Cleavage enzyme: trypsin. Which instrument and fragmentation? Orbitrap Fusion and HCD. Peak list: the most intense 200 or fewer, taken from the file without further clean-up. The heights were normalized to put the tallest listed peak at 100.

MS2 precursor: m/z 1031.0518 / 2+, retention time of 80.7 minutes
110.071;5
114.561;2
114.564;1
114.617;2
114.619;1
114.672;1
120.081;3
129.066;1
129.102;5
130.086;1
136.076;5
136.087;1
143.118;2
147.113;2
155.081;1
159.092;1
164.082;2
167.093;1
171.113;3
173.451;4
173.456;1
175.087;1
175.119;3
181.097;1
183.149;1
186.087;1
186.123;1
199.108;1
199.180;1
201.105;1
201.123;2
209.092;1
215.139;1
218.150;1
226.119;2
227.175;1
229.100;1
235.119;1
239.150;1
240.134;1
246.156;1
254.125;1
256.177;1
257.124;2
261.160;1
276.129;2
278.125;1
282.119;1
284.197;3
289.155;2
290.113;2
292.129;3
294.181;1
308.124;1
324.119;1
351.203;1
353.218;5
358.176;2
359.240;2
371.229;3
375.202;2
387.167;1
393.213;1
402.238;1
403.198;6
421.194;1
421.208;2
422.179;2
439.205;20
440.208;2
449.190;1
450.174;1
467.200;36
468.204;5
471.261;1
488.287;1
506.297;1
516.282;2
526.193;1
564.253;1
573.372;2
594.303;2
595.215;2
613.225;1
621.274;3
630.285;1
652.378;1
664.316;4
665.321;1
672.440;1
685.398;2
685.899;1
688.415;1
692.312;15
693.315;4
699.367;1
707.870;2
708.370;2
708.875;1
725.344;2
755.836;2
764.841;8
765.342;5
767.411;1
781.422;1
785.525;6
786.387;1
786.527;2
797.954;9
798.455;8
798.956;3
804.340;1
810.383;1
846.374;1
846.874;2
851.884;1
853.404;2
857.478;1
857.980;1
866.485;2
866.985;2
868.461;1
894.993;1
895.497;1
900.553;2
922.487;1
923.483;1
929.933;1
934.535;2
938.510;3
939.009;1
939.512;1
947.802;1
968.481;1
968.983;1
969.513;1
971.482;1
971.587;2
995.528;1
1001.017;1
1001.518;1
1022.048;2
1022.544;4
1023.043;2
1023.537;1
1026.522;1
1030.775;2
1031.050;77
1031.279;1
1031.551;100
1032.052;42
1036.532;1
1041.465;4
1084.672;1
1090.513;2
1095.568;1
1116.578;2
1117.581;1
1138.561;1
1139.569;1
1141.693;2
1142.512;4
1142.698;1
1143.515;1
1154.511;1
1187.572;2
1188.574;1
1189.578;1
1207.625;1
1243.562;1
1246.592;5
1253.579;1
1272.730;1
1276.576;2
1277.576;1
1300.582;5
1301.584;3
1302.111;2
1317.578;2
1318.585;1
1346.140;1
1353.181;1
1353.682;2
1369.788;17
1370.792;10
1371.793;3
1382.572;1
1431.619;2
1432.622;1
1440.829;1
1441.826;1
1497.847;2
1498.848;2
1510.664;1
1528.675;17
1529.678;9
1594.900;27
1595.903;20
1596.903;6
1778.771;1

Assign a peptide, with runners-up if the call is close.
ANSGHPGAPMGLADIVTILAR
Confidence in the match: 0.99
Other possibilities: none

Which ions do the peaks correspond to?
110.07	imm H
129.07	internal GA
143.12	internal GL-CO
155.08	internal PG
171.11	internal GL
175.12	y1
186.09	b2
199.18	internal IL-CO
201.11	internal PM-CO
201.12	internal VT
215.14	internal TI
226.12	internal PGA
227.18	internal IL
229.10	internal PM
235.12	internal HP
246.16	y2
282.12	internal SGH
359.24	y3
439.21	a5
440.21	a5 isotope
449.19	b5-H2O
450.17	b5-NH3
467.20	b5
468.20	b5 isotope
564.25	b6
573.37	y5
621.27	b7
664.32	a8
665.32	a8 isotope
672.44	y6
685.40	y13++
685.90	y13++ isotope
692.31	b8
693.32	b8 isotope
785.53	y7
786.39	b17-H2O++
786.53	y7 isotope
797.95	y16++
798.46	y16++ isotope
798.96	y16++ 2nd isotope
857.48	y17-H2O++
857.98	y17-H2O++ isotope
866.49	y17++
866.99	y17++ isotope
894.99	y18++
895.50	y18++ isotope
900.55	y8
938.51	y19++
939.01	y19++ isotope
939.51	y19++ 2nd isotope
971.59	y9
995.53	y20++
1022.05	precursor-H2O++
1022.54	precursor-NH3++
1023.04	precursor-NH3++ isotope
1023.54	precursor-NH3++ 2nd isotope
1031.05	precursor++
1031.55	precursor++ isotope
1032.05	precursor++ 2nd isotope
1084.67	y10
1090.51	b12
1141.69	y11
1142.70	y11 isotope
1272.73	y12
1276.58	b14
1277.58	b14 isotope
1369.79	y13
1370.79	y13 isotope
1371.79	y13 2nd isotope
1440.83	y14
1441.83	y14 isotope
1497.85	y15
1498.85	y15 isotope
1594.90	y16
1595.90	y16 isotope
1596.90	y16 2nd isotope
Probable co-eluting peptide: VRPIADEFGSDKVYELDINNPSHLEALTASLEKDFGK, charge 4, m/z 1030.27; its peaks: y1 147.11, b2 256.18, y3 351.20, b6 652.38, b7 781.42, y8 923.48, y10 1095.57, b11 1187.57